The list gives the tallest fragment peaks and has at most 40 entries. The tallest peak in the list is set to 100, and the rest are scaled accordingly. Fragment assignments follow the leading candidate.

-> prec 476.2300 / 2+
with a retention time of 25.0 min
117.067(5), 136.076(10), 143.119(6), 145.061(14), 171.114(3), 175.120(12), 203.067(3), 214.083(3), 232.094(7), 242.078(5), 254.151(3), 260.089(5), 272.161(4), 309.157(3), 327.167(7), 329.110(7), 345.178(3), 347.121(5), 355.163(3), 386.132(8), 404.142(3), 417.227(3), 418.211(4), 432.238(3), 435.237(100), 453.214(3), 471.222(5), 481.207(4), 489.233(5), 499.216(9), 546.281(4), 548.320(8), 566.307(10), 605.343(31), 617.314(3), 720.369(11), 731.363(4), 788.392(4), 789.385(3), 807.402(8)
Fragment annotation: {"y1+": 175.120, "y3+": 435.237, "y4+": 548.320, "y5+": 605.343, "y6+": 720.369, "y7+": 807.402, "b2+": 145.061, "b3+": 232.094, "b4+": 347.121, "b5+": 404.142, "y3-H2O+": 417.227, "y3-NH3+": 418.211, "y7-H2O+": 789.385, "b3-H2O+": 214.083, "b4-H2O+": 329.110, "b5-H2O+": 386.132, "b6-H2O+": 499.216, "a2+": 117.067, "internal GI-CO": 143.119, "internal GI": 171.114, "internal SD": 203.067, "internal GSD-H2O": 242.078, "internal GSD": 260.089, "immonium Y": 136.076}
Possible sequences: {"SGSDGIPYR": "firm, 99%"}
Modifications: none
Molecular formula: C40H62N12O15
Mass error: -0.3 ppm
Share of listed intensity explained: 80%
Protein: Ephrin type-A receptor 1 (EPHA1, P21709)
Location: 908-916
Organism: Homo sapiens
Residues whose order the peaks leave open: S1-G2, P7-Y8

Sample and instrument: The sample is from Homo sapiens. Fragmentation was done with HCD.